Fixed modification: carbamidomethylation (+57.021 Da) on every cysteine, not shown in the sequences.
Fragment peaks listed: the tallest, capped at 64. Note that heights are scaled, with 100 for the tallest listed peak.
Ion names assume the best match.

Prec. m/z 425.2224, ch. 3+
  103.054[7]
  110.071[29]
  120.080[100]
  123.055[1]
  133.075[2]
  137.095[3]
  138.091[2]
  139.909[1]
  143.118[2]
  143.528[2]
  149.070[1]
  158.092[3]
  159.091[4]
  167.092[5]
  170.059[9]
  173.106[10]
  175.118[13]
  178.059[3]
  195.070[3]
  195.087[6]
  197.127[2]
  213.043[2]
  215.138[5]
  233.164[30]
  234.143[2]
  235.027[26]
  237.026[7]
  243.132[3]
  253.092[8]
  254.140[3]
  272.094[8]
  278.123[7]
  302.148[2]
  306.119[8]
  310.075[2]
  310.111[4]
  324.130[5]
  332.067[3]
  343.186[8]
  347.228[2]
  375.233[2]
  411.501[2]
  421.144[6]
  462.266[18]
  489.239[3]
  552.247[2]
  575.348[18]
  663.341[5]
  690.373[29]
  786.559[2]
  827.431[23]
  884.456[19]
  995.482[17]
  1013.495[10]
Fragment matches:
120.080 imm. F
233.164 a(2)
690.373 y(6)
110.071 imm. H
827.431 y(7)
884.456 y(8)
462.266 y(4)
575.348 y(5)
995.482 y(9)-H2O
175.118 y(1)
1013.495 y(9)
306.119 internal EGH-H2O
253.092 internal HD
195.087 internal GH
167.092 internal GH-CO
324.130 internal EGH
215.138 internal IE-CO
310.111 internal GHD
158.092 y(1)-NH3
243.132 internal IE
375.233 y(3)
Best match: FIEGHDLSSLR (99%)
Calculated monoisotopic mass: 1272.6463 Da
Bond coverage: 8 of 10
Protein match: Acetyl-coenzyme A synthetase (DASC09_062050, A0AAV5QWG8)
Observed mass: 1272.645 Da
Residues the ladder does not order: F1-I2, S9-L10

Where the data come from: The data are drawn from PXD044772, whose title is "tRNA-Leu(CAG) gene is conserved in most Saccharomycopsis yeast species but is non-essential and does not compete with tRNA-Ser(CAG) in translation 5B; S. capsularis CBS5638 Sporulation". Material from Saccharomycopsis capsularis was analysed. Enzyme: trypsin. Note that the instrument was Q Exactive. Note that fragments of known charge are reported as if singly charged.